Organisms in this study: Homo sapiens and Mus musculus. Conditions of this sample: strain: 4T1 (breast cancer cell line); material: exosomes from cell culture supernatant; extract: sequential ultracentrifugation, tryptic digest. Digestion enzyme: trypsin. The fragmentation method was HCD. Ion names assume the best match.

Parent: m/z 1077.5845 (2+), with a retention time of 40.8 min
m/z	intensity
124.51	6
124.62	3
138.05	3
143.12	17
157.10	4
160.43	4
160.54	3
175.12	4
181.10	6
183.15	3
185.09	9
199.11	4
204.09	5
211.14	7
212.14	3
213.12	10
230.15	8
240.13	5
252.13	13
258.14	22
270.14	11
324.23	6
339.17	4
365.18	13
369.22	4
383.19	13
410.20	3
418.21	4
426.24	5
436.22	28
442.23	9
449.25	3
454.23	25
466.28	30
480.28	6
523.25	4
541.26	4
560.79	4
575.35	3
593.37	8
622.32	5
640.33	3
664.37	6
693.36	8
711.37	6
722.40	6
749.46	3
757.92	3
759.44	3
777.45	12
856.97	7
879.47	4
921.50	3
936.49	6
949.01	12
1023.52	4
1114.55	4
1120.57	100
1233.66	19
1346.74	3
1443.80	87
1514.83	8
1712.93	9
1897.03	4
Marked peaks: 175.12 y1; 369.22 y3; 466.28 y4; 879.47 y8; 936.49 y9; 1023.52 y10; 1120.57 y11; 560.79 y11^2+; 1233.66 y12; 1346.74 y13; 1443.80 y14; 722.40 y14^2+; 1514.83 y15; 757.92 y15^2+; 1712.93 y17; 856.97 y17^2+; 1897.03 y19; 949.01 y19^2+; 258.14 b2; 442.23 b4; 640.33 b6; 711.37 b7; 921.50 b9; 449.25 y4-NH3; 240.13 b2-H2O; 622.32 b6-H2O; 693.36 b7-H2O; 143.12 a1; 230.15 a2; 157.10 internal SP-CO; 181.10 internal PT-H2O; 183.15 internal PI-CO; 185.09 internal SP; 199.11 internal PT; 211.14 internal PI; 252.13 internal PTA-H2O; 270.14 internal PTA; 324.23 internal PIL; 339.17 internal PSGP; 383.19 internal PSPT; 454.23 internal PSPTA; 480.28 internal PTAPI; 593.37 internal PTAPIL
Putative IDs: {"(cam)-LSPSPTAPILPSGPSTQPPPR": "more likely than not"}
Precursor neutral mass: 2153.154 Da